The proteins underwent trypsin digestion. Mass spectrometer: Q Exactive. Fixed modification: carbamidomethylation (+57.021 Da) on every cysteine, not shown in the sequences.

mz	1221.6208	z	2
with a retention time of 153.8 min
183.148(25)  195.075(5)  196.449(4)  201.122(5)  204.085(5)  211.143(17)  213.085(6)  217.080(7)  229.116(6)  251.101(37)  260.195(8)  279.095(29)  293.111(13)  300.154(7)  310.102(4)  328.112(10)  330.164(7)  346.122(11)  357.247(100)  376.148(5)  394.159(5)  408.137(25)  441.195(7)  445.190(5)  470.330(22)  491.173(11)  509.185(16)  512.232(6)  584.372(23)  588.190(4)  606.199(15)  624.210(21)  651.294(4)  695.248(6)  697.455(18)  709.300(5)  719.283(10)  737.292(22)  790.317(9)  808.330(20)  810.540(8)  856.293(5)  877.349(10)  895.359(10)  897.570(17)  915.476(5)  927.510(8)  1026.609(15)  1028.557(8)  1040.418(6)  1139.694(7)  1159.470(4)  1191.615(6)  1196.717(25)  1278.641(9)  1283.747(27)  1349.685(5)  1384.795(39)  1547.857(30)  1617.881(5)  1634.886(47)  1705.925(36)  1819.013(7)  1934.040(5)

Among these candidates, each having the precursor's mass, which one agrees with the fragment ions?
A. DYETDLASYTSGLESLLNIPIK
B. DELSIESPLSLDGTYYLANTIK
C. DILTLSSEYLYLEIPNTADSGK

Final answer: A, DYETDLASYTSGLESLLNIPIK. The b and y ion matches total 25 for A, 2 for B and 1 for C.

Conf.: very high
Peak assignments: 260.195 -> y(2)+; 357.247 -> y(3)+; 470.330 -> y(4)+; 584.372 -> y(5)+; 697.455 -> y(6)+; 810.540 -> y(7)+; 897.570 -> y(8)+; 1026.609 -> y(9)+; 1139.694 -> y(10)+; 1196.717 -> y(11)+; 1283.747 -> y(12)+; 1384.795 -> y(13)+; 1547.857 -> y(14)+; 1634.886 -> y(15)+; 1705.925 -> y(16)+; 1819.013 -> y(17)+; 1934.040 -> y(18)+; 279.095 -> b(2)+; 408.137 -> b(3)+; 509.185 -> b(4)+; 624.210 -> b(5)+; 737.292 -> b(6)+; 808.330 -> b(7)+; 895.359 -> b(8)+; 1159.470 -> b(10)+; 491.173 -> b(4)-H2O+; 606.199 -> b(5)-H2O+; 719.283 -> b(6)-H2O+; 790.317 -> b(7)-H2O+; 877.349 -> b(8)-H2O+; 1040.418 -> b(9)-H2O+; 251.101 -> a(2)+; 709.300 -> a(6)+; 183.148 -> internal-IP-CO; 201.122 -> internal-SL; 211.143 -> internal-IP; 217.080 -> internal-TD; 229.116 -> internal-DL; 293.111 -> internal-YE; 300.154 -> internal-DLA; 328.112 -> internal-ETD-H2O; 330.164 -> internal-TDL; 346.122 -> internal-ETD; 376.148 -> internal-YET-H2O; 394.159 -> internal-YET